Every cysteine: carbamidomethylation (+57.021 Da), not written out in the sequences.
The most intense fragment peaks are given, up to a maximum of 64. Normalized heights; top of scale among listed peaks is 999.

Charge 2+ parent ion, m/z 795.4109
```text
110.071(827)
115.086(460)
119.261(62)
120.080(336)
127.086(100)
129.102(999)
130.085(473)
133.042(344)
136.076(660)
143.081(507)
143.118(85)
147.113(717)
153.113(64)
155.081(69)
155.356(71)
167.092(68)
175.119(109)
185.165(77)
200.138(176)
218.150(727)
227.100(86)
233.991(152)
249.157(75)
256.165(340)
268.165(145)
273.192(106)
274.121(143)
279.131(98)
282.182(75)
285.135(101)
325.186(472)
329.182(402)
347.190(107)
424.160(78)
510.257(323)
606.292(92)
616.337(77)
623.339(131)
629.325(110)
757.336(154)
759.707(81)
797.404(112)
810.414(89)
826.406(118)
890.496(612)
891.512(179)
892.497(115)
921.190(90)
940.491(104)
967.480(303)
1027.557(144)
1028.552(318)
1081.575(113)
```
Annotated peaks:
- 147.11: y1
- 218.15: y2
- 347.19: y3
- 510.26: y4
- 623.34: y5
- 890.50: y8
- 1027.56: y9
- 143.08: b1
- 256.17: b2
- 757.34: b6
- 967.48: b8
- 129.10: y1-H2O
- 130.09: y1-NH3
- 200.14: y2-H2O
- 329.18: y3-H2O
- 115.09: a1
- 127.09: internal GP-CO
- 155.08: internal GP
- 268.17: internal GPL
- 274.12: internal LC
- 285.14: internal FH
- 616.34: internal PLLYE
- 110.07: H immonium
- 120.08: F immonium
- 133.04: C(cam) immonium
- 136.08: Y immonium
Best match: (+43.01)-VLCFHGPLLYEAK [near certain]
PTMs: carbamylation on the N-terminus
Elemental formula: C74H112N18O19S
Precursor mass error: +0.0 ppm
Bonds covered: 10 of 12
Source protein: Mortality factor 4-like protein 1 (MORF4L1, Q9UBU8)
Location: 17-29

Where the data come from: This sample is of Homo sapiens origin. Experimental condition: material: lung tissue; clinical group: lung squamous cell carcinoma tumor; method: label-free LC-MS/MS, Q Exactive, basic reversed-phase fractionation; fraction: bRPLC fraction 12. The digesting enzyme was trypsin. Precursor fragmentation: HCD.